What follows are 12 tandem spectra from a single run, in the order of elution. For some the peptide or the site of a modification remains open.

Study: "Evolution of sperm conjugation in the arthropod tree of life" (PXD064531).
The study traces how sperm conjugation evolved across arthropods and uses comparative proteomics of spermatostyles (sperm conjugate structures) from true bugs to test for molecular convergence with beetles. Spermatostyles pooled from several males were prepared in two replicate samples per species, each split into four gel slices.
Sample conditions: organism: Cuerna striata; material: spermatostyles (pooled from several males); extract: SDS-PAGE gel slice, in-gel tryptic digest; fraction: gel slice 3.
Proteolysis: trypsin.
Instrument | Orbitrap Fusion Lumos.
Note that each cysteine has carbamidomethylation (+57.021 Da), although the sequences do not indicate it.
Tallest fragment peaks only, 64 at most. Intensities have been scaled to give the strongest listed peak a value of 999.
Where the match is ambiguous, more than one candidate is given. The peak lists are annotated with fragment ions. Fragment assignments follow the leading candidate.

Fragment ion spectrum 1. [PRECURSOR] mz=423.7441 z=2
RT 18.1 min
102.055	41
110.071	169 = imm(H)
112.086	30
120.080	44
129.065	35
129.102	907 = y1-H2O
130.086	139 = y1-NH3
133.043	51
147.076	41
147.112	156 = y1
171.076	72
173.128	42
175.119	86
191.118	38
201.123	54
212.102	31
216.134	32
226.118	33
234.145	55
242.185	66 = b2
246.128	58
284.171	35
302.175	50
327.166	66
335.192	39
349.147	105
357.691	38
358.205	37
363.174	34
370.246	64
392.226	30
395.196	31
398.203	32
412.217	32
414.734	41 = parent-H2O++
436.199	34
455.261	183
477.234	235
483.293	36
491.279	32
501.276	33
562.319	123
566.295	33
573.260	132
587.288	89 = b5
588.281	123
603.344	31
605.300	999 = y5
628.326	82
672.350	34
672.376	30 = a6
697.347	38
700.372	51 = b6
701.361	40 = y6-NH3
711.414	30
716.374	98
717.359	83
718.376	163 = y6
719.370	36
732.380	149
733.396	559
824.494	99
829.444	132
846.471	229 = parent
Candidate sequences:
- KLDAHIK + a sodium ion in place of a proton (+21.982 Da) (site open) (high, 90%)

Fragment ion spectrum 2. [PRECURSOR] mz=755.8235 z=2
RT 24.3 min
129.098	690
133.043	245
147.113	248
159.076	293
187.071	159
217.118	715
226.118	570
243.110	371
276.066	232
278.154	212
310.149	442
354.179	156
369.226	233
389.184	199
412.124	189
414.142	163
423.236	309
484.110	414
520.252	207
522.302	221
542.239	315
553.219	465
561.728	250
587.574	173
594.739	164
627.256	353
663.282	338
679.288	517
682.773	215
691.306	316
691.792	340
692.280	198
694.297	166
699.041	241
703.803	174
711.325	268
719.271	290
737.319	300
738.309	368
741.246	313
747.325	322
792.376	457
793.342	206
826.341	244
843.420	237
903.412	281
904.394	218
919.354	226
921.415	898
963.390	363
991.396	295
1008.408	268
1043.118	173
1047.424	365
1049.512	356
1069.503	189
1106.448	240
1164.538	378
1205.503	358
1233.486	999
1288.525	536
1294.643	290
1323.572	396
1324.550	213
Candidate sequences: none found

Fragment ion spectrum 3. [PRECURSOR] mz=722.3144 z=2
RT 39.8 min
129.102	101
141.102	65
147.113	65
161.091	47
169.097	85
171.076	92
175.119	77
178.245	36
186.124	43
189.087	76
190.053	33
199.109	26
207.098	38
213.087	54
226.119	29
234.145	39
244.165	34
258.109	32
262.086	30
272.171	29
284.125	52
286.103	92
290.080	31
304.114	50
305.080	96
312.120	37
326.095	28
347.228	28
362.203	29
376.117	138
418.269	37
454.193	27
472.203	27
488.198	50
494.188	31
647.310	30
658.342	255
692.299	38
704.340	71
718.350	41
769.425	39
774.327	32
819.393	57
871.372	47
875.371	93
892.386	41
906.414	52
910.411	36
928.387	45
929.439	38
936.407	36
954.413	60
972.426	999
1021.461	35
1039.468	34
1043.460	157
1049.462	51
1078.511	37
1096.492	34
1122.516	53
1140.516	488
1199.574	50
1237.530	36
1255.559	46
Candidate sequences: no peptide assigned

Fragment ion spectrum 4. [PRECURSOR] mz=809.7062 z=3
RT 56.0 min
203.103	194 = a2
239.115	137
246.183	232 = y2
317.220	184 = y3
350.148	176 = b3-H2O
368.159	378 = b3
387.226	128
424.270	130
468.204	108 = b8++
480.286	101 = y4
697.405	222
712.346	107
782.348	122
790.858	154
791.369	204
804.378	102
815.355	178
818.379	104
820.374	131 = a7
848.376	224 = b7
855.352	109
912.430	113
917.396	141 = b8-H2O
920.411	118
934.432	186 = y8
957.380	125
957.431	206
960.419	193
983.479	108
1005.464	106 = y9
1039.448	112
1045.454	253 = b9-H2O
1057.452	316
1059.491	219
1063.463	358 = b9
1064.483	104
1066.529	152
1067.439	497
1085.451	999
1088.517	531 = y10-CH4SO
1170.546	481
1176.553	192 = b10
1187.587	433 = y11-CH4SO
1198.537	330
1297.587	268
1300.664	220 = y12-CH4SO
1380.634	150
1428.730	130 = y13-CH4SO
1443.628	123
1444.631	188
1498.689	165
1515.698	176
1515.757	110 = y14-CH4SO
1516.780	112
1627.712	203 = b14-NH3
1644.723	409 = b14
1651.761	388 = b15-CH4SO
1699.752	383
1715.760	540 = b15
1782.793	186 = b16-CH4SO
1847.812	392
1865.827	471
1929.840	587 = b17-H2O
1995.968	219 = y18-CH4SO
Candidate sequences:
- TEHTQNHSQIVM(+15.99)AEAMTYAVK with a sodium ion in place of a proton (+21.982 Da); the site is not settled (high, 90%)
From protein: Cytosol aminopeptidase (g.23098, A0A1B6G7K8)

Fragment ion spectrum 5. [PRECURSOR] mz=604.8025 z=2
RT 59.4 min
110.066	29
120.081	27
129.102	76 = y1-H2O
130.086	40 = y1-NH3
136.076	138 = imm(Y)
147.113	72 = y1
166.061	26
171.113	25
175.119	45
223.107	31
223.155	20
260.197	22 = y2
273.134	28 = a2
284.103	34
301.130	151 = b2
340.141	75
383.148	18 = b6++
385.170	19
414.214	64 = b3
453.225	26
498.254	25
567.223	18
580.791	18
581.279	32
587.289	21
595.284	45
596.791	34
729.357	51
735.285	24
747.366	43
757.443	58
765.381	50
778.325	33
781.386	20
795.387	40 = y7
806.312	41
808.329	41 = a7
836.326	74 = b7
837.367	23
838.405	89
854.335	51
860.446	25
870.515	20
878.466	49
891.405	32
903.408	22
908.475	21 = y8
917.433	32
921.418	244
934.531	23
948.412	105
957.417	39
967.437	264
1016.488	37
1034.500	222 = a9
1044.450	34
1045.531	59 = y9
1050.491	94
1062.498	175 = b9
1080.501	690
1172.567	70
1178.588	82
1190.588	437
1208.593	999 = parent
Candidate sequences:
- YHLPESAIIK with a calcium ion in place of two protons (+37.947 Da); the site is not settled (high, 90%)

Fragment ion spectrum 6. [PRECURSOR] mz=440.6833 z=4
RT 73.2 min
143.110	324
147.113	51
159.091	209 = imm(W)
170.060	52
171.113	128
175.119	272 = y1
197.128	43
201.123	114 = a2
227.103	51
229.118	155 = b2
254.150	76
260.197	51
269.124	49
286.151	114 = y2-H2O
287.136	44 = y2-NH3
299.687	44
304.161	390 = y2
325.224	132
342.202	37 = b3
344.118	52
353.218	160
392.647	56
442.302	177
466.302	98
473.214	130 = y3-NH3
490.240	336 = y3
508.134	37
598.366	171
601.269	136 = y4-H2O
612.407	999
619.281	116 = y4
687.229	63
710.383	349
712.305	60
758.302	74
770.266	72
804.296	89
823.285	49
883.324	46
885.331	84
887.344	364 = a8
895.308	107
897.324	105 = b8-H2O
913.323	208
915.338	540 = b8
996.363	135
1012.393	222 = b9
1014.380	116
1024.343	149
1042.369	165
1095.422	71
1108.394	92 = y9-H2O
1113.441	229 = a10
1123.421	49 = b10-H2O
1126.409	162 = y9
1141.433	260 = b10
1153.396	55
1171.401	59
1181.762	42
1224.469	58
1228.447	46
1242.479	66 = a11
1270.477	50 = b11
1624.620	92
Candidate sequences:
- VELYEGGEPEEWER plus a calcium ion in place of two protons (+37.947 Da), site not determined (high, 90%)
From protein: Cytosol aminopeptidase (g.23098, A0A1B6G7K8)

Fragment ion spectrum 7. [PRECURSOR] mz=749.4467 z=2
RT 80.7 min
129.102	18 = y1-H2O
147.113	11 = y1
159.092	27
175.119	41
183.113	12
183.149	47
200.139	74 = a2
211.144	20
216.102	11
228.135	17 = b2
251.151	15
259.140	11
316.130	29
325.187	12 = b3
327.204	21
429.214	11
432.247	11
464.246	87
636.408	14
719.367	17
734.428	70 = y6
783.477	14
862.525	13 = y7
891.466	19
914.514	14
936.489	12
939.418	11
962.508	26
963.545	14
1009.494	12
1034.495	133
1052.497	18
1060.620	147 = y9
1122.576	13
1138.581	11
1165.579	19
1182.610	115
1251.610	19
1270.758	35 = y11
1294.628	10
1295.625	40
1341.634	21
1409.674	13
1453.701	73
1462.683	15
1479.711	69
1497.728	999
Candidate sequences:
- NIPIPTKPVIFMK (very high, 99%)
Precursor error: -0.0 ppm
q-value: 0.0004
Order taken from the database: N1-I2, P5-T6, P8-M12

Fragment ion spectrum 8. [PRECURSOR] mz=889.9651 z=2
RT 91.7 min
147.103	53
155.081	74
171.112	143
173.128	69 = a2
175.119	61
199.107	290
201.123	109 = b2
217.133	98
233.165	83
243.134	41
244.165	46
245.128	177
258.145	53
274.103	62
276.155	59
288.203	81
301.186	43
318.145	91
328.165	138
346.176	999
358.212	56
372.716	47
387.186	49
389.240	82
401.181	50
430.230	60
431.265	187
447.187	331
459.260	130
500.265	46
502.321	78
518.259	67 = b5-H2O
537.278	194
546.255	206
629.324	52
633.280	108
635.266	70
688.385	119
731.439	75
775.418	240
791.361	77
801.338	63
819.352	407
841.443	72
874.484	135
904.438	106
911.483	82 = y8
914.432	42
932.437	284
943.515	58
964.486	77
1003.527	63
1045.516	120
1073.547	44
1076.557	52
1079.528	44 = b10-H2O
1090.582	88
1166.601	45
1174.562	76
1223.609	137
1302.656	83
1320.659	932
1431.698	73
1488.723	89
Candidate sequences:
- SLFSTSMLETLNHVAK picked at isotope +1 (low, 45%)

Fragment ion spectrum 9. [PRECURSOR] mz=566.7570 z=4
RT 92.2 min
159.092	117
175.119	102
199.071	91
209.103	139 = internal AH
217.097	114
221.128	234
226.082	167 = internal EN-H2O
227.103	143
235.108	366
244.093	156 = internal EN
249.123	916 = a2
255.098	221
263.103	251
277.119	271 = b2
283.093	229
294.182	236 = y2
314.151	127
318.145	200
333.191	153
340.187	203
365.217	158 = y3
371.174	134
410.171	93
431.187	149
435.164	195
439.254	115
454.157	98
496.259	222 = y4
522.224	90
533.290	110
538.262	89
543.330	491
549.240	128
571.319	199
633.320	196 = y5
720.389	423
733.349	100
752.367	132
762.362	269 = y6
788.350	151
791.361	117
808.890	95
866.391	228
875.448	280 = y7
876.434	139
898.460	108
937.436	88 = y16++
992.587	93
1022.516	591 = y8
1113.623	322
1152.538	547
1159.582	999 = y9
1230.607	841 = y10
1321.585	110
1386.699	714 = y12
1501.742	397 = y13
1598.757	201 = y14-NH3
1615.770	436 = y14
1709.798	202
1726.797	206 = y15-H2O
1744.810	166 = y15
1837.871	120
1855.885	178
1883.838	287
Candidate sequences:
- FENEENN(+0.98)GVAHFLEHMAFK (moderate, 75%)
- FENEEN(+0.98)NGVAHFLEHMAFK (very low, 15%)
From protein: Mitochondrial-processing peptidase subunit beta (g.26414, A0A1B6GLP2)

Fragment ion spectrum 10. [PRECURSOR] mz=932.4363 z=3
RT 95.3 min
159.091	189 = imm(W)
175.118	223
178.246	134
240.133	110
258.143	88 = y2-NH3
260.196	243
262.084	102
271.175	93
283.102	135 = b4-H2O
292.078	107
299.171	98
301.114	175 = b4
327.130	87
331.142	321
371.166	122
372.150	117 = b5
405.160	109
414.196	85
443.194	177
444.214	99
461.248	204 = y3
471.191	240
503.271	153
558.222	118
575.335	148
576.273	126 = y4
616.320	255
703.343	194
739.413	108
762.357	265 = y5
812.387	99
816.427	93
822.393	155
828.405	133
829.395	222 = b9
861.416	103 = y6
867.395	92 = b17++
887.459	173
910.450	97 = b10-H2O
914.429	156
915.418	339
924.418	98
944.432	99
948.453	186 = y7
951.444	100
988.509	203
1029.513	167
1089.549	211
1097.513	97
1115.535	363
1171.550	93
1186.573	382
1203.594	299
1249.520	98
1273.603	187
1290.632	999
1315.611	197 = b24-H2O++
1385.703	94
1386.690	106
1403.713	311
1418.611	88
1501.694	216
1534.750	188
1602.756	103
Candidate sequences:
- ADGGALLCAVDEAHDHTISVWDWQK picked at isotope +1 (high, 90%)
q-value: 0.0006
Order taken from the database: A1-G4, L6-A9, V10-T17, W23-K25

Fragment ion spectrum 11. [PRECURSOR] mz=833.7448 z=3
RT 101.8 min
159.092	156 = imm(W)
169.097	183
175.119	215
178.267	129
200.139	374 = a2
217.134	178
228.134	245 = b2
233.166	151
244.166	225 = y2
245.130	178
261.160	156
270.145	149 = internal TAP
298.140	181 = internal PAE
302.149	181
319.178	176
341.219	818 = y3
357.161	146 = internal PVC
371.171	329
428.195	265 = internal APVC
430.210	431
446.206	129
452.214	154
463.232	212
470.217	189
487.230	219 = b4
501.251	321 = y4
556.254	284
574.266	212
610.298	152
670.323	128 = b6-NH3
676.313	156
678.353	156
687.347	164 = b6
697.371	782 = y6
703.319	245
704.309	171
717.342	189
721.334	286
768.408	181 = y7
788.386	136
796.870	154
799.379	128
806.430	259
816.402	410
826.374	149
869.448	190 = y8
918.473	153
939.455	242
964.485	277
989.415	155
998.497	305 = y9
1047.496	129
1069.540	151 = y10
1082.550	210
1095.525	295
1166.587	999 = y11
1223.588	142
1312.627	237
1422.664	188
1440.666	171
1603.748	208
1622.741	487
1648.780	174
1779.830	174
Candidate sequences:
- NLMQLSAGWGFGAPAETAPVCPPK (moderate, 70%)

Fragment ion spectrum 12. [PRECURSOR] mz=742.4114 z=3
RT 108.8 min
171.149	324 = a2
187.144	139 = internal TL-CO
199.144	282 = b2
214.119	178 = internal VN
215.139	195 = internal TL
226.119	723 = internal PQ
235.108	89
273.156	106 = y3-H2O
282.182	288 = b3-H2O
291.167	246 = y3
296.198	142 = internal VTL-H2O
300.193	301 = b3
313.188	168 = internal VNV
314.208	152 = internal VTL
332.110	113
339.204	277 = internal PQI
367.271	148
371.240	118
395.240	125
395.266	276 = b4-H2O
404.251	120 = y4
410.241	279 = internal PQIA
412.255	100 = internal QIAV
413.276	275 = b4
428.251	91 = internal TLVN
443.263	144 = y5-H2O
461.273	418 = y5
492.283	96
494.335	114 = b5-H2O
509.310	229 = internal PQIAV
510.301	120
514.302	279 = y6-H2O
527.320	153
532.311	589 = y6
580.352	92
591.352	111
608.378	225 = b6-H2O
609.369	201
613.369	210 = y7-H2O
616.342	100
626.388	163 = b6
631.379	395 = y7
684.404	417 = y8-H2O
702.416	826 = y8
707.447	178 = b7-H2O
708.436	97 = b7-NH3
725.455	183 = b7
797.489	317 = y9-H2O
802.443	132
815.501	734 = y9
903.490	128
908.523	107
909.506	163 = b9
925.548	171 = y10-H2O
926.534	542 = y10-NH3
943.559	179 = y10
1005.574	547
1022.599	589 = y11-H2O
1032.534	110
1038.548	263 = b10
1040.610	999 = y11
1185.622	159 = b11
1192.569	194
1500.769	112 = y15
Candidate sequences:
- VVTLVNVSD(-18.01)EFPQIAVAGLGSK (very low, 30%)
- VVTLVNVS(-18.01)DEFPQIAVAGLGSK (very low, 30%)
- VVTLVNVSDE(-18.01)FPQIAVAGLGSK (very low, 25%)
From protein: Cytosol aminopeptidase (g.23098, A0A1B6G7K8)